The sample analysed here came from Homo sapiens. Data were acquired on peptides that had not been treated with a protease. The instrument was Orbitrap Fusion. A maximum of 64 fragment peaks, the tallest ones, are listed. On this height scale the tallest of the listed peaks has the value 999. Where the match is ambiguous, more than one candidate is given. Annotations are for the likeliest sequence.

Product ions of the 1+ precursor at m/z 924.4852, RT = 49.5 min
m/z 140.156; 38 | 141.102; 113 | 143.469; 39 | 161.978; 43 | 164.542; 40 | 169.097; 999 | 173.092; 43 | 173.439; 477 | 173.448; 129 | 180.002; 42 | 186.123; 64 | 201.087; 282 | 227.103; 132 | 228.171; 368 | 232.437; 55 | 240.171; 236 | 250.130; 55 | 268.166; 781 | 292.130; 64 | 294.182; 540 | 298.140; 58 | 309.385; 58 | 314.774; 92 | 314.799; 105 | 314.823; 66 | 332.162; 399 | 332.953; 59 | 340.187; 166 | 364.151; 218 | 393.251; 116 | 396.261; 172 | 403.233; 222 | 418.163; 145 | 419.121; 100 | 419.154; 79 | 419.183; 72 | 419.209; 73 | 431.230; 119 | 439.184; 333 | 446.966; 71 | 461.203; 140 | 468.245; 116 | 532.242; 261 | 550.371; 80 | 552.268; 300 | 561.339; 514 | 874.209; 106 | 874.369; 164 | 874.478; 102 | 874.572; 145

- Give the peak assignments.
  y2 +KF: 294.182
y3 +V: 393.251
y5 +PA: 561.339
b2 +AE: 201.087
b3 +Y: 364.151
b4 +P: 461.203
b5 +A: 532.242
a2: 173.092
internal PAV: 268.166
internal YPA: 332.162
internal PAVK: 396.261
internal YPAV: 431.230

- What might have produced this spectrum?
  AEYPAVKF
Estimated probability: 99%

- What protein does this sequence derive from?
  Phosducin-like protein (PDCL, Q13371), residues 207 to 214.

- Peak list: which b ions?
  b2, b3, b4 and b5.